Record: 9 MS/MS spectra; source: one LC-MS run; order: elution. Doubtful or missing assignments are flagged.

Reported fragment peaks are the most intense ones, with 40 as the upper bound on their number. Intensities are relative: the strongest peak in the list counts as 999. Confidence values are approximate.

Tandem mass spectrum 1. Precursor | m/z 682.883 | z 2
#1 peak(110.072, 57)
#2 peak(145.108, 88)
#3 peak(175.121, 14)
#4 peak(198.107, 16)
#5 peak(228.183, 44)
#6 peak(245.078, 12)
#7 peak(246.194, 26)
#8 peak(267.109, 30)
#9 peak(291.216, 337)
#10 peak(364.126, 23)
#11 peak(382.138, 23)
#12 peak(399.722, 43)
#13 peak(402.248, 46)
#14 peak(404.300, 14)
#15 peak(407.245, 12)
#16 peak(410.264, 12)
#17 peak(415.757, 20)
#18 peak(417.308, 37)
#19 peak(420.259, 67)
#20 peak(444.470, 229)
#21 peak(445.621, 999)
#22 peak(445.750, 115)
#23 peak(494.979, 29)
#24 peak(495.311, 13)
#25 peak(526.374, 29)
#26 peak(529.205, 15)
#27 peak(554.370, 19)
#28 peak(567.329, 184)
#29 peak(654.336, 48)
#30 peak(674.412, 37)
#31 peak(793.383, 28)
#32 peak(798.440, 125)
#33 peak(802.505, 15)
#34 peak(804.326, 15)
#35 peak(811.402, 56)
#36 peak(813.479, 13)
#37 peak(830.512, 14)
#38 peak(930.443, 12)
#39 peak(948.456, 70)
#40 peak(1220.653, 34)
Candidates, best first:
  (itraq4)-K(itraq4)HEDFEK(itraq4)	90%
Mods: an iTRAQ 4-plex tag on the N-terminus, an iTRAQ 4-plex tag on K1 and an iTRAQ 4-plex tag on K7
Theoretical neutral mass: 1363.7461 Da
Assignments: 291.22: y1, 567.33: y3, 798.44: b4, 145.11: intact tag, 948.46: y6, 420.26: y2, 110.07: H immonium, 811.40: y5, 402.25: y2-H2O, 399.72: b4++, 417.31: b1, 526.37: a2, 793.38: y5-H2O, 364.13: int(HED-H2O), 382.14: int(HED), 554.37: b2, 529.21: int(HEDF), 930.44: y6-H2O

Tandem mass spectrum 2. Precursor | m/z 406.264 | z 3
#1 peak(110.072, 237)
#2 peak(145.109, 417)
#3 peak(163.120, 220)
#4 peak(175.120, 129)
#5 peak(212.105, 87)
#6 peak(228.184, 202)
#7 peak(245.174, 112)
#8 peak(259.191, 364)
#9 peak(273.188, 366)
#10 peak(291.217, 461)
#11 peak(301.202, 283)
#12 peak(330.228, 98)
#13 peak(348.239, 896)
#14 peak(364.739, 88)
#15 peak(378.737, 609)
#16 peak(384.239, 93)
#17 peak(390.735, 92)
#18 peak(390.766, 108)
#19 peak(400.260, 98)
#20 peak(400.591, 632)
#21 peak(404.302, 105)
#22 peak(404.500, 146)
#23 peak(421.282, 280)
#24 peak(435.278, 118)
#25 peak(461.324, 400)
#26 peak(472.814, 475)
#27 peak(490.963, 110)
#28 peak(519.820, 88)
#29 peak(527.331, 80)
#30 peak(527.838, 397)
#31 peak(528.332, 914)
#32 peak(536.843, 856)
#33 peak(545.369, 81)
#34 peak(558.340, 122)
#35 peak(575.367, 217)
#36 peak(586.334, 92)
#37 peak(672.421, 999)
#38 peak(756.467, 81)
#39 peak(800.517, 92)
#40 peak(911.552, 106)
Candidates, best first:
  (itraq4)-QK(itraq4)PNLGK(itraq4)	95%
Mods: an iTRAQ 4-plex tag on the N-terminus, an iTRAQ 4-plex tag on K2 and an iTRAQ 4-plex tag on K7
Theoretical neutral mass: 1215.7665 Da
Assignments: 672.42: y5, 348.24: y2, 400.59: p-NH3+++, 378.74: b4++, 472.81: y6++, 291.22: y1, 145.11: intact tag, 461.32: y3, 273.19: b2++, 575.37: y4, 558.34: y4-NH3, 435.28: b5++, 245.17: a1, 330.23: y2-H2O, 400.26: p-H2O+++, 212.11: int(PN), 545.37: b2, 756.47: b4

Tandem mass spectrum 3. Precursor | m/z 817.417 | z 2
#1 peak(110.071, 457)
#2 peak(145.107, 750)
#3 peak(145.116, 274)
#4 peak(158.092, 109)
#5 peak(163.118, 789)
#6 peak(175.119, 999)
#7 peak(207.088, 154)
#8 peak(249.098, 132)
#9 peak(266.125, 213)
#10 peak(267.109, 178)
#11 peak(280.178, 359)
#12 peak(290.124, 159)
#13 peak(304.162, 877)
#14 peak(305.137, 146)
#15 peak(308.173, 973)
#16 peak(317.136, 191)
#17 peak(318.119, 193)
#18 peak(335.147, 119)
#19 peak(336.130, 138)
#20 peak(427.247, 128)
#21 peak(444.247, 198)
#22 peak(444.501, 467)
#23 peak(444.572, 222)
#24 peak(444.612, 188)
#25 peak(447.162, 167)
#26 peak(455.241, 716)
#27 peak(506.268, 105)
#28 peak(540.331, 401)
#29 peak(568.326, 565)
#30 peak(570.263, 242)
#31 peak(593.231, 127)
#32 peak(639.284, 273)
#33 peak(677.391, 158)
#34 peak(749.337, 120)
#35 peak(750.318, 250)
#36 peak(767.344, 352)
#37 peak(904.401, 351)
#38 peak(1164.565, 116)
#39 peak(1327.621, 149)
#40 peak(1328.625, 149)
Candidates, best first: unidentified

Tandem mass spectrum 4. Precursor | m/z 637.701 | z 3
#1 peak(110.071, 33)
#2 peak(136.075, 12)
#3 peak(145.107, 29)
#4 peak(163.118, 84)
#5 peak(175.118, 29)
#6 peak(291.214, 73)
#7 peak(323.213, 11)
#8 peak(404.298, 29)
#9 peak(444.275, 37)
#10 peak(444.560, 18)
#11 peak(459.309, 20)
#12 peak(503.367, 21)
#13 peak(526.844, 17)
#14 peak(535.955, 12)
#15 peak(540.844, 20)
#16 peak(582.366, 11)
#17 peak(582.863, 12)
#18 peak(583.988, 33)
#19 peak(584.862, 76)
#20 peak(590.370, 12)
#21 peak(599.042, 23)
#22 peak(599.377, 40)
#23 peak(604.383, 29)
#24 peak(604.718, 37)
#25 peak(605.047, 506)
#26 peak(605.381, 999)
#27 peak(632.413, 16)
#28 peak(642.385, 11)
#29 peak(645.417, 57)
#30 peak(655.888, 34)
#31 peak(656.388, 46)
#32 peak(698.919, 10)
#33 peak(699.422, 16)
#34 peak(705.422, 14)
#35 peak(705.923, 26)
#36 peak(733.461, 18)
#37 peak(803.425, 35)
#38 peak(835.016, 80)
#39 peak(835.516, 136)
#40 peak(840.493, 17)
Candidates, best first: unassigned

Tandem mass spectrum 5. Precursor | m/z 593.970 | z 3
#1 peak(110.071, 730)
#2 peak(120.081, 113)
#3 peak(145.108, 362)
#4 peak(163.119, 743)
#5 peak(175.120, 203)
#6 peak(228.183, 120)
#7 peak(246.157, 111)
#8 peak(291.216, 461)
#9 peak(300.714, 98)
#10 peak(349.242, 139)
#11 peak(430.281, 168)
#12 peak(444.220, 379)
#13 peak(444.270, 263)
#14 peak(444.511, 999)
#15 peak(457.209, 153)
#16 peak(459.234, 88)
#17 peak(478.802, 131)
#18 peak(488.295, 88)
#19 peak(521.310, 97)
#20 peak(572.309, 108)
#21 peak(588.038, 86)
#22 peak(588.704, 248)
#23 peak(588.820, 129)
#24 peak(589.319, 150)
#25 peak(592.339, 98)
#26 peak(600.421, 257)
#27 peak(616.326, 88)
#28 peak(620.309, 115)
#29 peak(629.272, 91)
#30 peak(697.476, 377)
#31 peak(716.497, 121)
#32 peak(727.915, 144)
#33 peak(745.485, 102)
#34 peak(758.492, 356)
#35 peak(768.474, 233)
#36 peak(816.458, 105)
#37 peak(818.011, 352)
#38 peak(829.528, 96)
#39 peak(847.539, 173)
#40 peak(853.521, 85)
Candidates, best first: none found

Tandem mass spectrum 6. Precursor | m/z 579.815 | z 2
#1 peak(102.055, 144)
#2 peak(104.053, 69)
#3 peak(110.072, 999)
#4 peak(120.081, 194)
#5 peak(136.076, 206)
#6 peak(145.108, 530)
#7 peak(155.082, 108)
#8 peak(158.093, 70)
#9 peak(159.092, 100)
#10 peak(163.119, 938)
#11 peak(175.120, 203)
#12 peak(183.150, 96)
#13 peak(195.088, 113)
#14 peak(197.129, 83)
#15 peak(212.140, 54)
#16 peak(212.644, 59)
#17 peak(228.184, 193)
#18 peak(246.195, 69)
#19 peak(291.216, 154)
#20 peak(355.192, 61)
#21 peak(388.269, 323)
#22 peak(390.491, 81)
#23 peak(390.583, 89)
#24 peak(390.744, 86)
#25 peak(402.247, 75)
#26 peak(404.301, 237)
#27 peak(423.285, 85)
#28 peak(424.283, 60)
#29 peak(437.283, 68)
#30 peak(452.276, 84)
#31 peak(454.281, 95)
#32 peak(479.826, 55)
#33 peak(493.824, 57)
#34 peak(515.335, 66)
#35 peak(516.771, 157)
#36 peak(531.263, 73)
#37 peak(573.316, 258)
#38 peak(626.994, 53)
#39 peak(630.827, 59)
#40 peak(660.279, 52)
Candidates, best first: none found

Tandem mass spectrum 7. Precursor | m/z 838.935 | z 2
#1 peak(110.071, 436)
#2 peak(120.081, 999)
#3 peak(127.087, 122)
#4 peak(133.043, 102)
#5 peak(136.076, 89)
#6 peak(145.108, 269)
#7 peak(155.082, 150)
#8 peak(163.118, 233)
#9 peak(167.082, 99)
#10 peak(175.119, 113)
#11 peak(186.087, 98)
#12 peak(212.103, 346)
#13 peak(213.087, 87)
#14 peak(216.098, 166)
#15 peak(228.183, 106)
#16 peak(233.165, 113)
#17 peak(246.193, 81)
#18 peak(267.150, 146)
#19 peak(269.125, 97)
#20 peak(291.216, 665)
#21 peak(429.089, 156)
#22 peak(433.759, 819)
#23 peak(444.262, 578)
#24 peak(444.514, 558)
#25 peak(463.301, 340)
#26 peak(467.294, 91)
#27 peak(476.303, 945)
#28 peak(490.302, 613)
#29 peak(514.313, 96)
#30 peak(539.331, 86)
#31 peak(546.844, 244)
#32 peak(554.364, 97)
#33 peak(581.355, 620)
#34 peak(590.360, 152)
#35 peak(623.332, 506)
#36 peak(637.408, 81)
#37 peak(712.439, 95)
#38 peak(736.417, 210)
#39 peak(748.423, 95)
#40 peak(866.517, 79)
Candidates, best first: unidentified

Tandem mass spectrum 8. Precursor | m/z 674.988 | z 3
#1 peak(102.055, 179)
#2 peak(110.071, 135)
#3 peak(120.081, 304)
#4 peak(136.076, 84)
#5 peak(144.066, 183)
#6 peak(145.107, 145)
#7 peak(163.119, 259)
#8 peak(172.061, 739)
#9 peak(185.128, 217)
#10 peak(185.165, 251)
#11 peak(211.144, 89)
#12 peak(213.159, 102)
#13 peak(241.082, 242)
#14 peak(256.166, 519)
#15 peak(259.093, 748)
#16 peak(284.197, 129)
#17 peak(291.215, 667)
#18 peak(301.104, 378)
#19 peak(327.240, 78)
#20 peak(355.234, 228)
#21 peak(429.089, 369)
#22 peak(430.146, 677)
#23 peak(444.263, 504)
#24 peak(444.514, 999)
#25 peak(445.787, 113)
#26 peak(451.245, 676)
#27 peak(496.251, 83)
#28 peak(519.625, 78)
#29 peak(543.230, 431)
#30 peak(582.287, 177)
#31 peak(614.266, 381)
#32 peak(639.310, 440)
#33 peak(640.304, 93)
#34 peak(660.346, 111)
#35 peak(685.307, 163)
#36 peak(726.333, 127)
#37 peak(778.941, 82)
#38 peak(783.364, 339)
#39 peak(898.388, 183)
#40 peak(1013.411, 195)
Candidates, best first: unassigned

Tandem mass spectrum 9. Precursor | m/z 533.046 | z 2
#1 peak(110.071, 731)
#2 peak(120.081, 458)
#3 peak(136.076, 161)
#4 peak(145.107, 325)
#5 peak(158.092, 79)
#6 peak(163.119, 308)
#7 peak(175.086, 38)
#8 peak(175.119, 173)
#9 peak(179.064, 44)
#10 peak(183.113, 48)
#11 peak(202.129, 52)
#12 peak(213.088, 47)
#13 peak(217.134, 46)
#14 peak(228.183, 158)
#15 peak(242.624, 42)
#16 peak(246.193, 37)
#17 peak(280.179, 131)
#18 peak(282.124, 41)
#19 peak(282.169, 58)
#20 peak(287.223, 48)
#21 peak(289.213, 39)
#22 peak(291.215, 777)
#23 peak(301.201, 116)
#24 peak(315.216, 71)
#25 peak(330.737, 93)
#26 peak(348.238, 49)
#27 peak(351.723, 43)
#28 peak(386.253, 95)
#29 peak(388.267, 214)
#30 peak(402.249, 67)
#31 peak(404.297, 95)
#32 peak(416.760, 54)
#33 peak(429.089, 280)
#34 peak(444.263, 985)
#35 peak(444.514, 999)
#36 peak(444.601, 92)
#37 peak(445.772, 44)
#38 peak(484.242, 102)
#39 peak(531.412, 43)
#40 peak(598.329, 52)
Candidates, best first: no confident match

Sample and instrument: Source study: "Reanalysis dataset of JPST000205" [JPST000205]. Organism: Homo sapiens. Recorded for this sample: strain: HCT116; material: cells; health: colorectal cancer; itraq mix: metastatic clone (116, 117) vs non-metastatic parent clone (114, 115). Proteolytic enzyme: trypsin. The mass spectrometer used for acquisition was LTQ Orbitrap Velos.